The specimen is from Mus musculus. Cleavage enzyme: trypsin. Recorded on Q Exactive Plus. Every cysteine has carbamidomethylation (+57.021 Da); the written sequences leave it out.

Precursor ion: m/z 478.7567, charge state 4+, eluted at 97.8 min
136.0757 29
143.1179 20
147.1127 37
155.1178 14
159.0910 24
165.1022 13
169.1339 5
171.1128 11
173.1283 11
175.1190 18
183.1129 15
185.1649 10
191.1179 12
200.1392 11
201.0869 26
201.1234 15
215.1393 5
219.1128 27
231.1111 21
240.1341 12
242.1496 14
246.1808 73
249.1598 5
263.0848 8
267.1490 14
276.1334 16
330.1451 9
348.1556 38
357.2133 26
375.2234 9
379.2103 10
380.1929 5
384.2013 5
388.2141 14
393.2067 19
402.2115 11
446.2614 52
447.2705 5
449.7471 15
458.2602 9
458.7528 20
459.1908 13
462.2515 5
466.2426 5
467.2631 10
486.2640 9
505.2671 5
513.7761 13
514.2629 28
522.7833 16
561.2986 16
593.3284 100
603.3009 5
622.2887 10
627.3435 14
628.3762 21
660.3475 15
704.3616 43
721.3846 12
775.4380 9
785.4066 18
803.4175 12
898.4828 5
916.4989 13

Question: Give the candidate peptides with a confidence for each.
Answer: EKHAHSILQFQFAEVK
Match confidence: 99%

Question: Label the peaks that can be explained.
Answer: 147.1127 = y1, 173.1283 = int. SI-CO, 183.1129 = int. SI-H2O, 191.1179 = int. FA-CO, 201.0869 = int. AE, 201.1234 = int. SI, 219.1128 = int. FA, 240.1341 = b2-H2O, 242.1496 = int. LQ, 246.1808 = y2, 276.1334 = int. QF, 330.1451 = int. FAE-H2O, 348.1556 = int. FAE, 357.2133 = y3-H2O, 375.2234 = y3, 393.2067 = b7-H2O++, 402.2115 = b7++, 446.2614 = y4, 449.7471 = b8-H2O++, 458.7528 = b8++, 466.2426 = b4, 513.7761 = b9-H2O++, 522.7833 = b9++, 593.3284 = y5, 603.3009 = b5, 660.3475 = b11++, 704.3616 = y6-NH3, 721.3846 = y6, 785.4066 = b7-H2O, 803.4175 = b7, 898.4828 = b8-H2O, 916.4989 = b8

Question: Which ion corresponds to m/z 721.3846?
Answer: The ion at m/z 721.3846 is y6, corresponding to the last 6 residues (QFAEVK), charge 1+.

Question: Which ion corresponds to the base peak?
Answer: At m/z 593.3284: y5, corresponding to the last 5 residues (FAEVK), charge 1+.